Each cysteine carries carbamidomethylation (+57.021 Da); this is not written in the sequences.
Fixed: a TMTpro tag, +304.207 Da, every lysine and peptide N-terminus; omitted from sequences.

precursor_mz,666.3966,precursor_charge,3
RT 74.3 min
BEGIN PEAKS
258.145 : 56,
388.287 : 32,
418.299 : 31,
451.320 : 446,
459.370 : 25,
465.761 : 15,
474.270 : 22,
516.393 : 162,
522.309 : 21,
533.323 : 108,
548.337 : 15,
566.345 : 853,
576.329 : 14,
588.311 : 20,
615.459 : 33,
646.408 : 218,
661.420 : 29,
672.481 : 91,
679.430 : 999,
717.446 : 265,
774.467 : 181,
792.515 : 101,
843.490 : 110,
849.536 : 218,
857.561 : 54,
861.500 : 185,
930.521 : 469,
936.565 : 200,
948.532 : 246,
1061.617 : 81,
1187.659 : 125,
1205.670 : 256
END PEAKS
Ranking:
1. IDLAGSSLSGILDK - confident
Modifications: only the fixed ones
Formula: C76[13C]14H155N17[15N]4O28
Error: -1.1 ppm
Bond coverage: 13 of 13
Species: Homo sapiens
Peak labels:
258.145: internal-LSG
418.299: b1
451.320: y1
533.323: b2
548.337: y2-18
566.345: y2
646.408: b3
661.420: y3-18
679.430: y3
717.446: b4
774.467: b5
792.515: y4
843.490: b6-18
849.536: y5
861.500: b6
930.521: b7-18
936.565: y6
948.532: b7
1061.617: b8
1187.659: b10-18
1205.670: b10

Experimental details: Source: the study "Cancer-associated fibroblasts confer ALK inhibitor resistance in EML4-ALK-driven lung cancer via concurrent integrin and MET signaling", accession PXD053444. Species of origin: Homo sapiens. Experimental condition: run type: fraction series; extract: whole proteome (no phospho-enrichment); tmt channels: vehicle (DMSO) or ALK inhibitor (AL1), monoculture or coculture with fibroblasts, 4 replicates each; fraction: 21. The sample was digested using trypsin. MS/MS acquired on Q Exactive.